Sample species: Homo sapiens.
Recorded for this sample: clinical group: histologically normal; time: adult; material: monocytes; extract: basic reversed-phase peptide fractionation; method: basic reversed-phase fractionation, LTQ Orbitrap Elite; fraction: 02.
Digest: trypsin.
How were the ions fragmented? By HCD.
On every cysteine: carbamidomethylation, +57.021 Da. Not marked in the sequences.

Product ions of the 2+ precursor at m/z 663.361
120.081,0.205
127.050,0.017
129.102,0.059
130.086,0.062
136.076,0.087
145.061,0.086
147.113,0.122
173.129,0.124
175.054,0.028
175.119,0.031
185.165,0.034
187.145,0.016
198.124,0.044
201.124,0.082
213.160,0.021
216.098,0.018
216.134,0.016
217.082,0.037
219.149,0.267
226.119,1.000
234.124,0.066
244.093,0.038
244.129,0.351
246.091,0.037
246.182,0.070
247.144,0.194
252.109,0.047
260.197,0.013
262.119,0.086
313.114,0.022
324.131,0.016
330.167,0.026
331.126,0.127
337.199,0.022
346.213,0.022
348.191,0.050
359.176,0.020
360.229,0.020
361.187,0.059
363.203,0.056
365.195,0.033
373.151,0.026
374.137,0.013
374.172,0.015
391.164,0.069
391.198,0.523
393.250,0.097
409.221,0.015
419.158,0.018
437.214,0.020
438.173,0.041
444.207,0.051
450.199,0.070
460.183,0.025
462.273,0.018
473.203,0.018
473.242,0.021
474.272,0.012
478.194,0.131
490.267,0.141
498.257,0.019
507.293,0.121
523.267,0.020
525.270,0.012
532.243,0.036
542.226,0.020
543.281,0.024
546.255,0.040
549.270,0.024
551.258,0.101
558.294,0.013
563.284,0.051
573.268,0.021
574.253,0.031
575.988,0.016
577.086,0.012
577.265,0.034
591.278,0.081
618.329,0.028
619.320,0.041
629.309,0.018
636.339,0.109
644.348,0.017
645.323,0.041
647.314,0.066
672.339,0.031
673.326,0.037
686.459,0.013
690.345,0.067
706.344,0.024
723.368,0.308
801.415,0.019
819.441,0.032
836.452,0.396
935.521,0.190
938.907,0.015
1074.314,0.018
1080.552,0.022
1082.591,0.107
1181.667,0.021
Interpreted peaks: 147.113 [y1 +K] | 246.182 [y2 +V] | 393.250 [y3 +F] | 507.293 [y4 +N] | 636.339 [y5 +E] | 723.368 [y6 +S] | 836.452 [y7 +L] | 935.521 [y8 +V] | 1082.591 [y9 +F] | 1181.667 [y10 +V] | 145.061 [b1 +[Carbamyl]-T] | 244.129 [b2 +V] | 391.198 [b3 +F] | 490.267 [b4 +V] | 129.102 [y1-H2O] | 130.086 [y1-NH3] | 618.329 [y5-H2O] | 706.344 [y6-NH3] | 226.119 [b2-H2O] | 801.415 [b7-H2O] | 216.134 [a2] | 363.203 [a3] | 462.273 [a4] | 173.129 [int LS-CO] | 185.165 [int VL-CO] | 201.124 [int LS] | 213.160 [int VL] | 216.098 [int EN-CO] | 217.082 [int SE] | 219.149 [int VF-CO] | 234.124 [int NF-CO] | 244.093 [int EN] | 247.144 [int VF] | 262.119 [int NF] | 313.114 [int SEN-H2O] | 330.167 [int LSE] | 331.126 [int SEN] | 346.213 [int VFV] | 360.229 [int FVL] | 361.187 [int NFV] | 373.151 [int ENF-H2O] | 391.164 [int ENF] | 444.207 [int LSEN] | 478.194 [int SENF] | 120.081 [imm(F)]
Top candidate: [Carbamyl]-TVFVLSENFVK
Posterior probability: 0.99
Modifications: carbamylation on the N-terminus
Backbone bonds with an ion: 10 of 10
Protein's organism: Homo sapiens